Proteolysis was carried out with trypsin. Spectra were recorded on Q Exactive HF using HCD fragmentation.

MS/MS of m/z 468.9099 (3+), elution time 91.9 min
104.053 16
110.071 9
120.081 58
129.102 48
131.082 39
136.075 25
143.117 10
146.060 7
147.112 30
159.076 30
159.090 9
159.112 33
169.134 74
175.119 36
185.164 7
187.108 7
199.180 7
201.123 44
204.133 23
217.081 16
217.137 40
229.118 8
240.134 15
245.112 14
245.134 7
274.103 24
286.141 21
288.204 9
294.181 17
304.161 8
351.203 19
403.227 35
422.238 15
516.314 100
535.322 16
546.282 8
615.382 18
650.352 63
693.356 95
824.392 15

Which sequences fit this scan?
SADLGMNTVLVER
Match confidence: confident, 99%

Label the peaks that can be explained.
imm M	104.053
a2	131.082
b2	159.076
y1	175.119
b3	274.103
DLG internal	286.141
y2	304.161
y3	403.227
y4	516.314
y5	615.382